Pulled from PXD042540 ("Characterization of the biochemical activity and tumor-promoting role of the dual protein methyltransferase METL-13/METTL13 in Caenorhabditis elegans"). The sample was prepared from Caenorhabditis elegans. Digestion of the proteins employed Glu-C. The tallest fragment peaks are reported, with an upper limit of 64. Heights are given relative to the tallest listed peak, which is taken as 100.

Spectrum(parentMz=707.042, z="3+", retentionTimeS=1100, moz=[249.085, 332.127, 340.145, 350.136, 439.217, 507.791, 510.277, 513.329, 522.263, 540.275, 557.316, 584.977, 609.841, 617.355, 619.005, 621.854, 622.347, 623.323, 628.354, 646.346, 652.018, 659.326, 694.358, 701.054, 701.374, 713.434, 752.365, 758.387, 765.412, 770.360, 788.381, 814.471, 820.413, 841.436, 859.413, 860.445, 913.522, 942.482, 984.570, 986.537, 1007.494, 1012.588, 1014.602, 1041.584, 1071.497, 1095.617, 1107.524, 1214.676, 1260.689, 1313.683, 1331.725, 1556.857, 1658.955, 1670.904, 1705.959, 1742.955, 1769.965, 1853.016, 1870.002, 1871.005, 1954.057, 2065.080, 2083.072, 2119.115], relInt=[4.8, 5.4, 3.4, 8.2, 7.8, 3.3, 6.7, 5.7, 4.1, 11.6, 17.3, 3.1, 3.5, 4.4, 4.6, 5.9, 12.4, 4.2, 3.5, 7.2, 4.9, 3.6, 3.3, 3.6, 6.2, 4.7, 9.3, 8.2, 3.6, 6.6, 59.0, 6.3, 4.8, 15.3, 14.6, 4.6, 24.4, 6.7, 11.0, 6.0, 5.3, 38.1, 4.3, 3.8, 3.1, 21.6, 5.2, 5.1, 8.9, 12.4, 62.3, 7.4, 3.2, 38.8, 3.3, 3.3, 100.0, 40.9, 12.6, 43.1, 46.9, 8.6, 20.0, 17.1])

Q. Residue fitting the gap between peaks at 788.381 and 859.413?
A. Gap 71.032: alanine (A), residue mass 71.037.

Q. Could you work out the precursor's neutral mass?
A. 2118.104 Da, where the mass equals 3 times (m/z − 1.00728).

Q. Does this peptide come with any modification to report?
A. Yes, report oxidation on M8.

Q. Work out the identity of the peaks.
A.
- y7, 788.381
- y8 +A, 859.413
- y10 +TF, 1107.524
- b9, 913.522
- b10 +V, 1012.588
- b11²⁺ +T, 557.316
- b12 +F, 1260.689
- b13 +A, 1331.725
- b15 +PQ, 1556.857
- b16 +N, 1670.904
- b17 +V, 1769.965
- b18 +T, 1871.005
- b19²⁺ +T, 986.537
- y7-H2O, 770.360
- b11-H2O, 1095.617
- b12-H2O²⁺, 621.854
- b12-NH3²⁺, 622.347
- b17-CH4SO, 1705.959
- b18-H2O, 1853.016
- b19-H2O, 1954.057
- p-NH3³⁺, 701.374
- p, 2119.115
- internal-PQNVT, 540.275

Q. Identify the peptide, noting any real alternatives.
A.
* TGIIKPGM(+15.99)VVTFAPQNVTTE [very likely, 95%]

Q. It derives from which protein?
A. Elongation factor 1-alpha (eef-1A.1, P53013), residues 269 to 288.

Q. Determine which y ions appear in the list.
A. y7, y8 and y10.